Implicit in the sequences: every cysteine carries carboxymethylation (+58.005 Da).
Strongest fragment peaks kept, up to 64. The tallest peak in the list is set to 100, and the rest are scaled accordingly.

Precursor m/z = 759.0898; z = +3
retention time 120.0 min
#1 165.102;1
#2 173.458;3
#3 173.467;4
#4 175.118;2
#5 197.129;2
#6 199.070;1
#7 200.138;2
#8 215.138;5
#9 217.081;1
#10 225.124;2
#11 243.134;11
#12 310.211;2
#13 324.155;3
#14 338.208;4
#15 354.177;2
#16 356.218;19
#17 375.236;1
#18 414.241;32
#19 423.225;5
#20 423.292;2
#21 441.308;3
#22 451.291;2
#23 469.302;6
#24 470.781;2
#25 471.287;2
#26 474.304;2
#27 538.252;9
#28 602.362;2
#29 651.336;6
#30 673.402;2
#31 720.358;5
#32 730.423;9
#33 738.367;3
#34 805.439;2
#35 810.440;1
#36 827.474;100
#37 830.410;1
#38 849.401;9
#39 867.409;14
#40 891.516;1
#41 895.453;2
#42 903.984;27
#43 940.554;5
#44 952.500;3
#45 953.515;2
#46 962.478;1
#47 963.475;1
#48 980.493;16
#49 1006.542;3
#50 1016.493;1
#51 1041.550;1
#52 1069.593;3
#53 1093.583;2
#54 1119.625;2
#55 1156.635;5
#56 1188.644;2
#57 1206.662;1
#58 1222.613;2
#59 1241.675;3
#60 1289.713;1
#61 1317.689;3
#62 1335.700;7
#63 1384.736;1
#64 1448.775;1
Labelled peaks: 175.12 y1, 199.07 int SE-H2O, 215.14 a2, 217.08 int SE, 225.12 b2-H2O, 243.13 b2, 324.16 int PPE, 338.21 b3-H2O, 354.18 int PGAQ, 356.22 b3, 375.24 y3, 414.24 y8 2+, 423.23 int PPEV, 441.31 a4, 451.29 b4-H2O, 469.30 b4, 470.78 y9 2+, 471.29 y9 2+ 13C, 474.30 y4, 538.25 int PPEVD, 602.36 y5, 651.34 int PPEVDL, 673.40 y6, 730.42 y7, 810.44 y8-NH3, 827.47 y8, 891.52 b8, 903.98 y17 2+, 940.55 y9, 1006.54 b9, 1069.59 y10, 1119.63 b10, 1156.64 y11, 1188.64 b11-H2O, 1206.66 b11, 1317.69 b12-H2O, 1335.70 b12, 1384.74 y13, 1448.78 b13
Putative peptide: ELIIPPEVDLSEIPGAQVTVR [confident]
Elemental formula: C102H171N25O33 | Calculated mass: 2274.2471 Da | Precursor mass error: +0.2 ppm | Explained intensity: 77% | Backbone bonds with an ion: 15 of 20 | Measured neutral mass: 2274.248 Da

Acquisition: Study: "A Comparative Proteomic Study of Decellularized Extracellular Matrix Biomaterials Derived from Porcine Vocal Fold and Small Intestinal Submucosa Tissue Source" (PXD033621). Organism of origin: Sus scrofa. The sample: material: vocal fold; treatment: decellularized. The sample was digested using trypsin. Spectra from Orbitrap Fusion.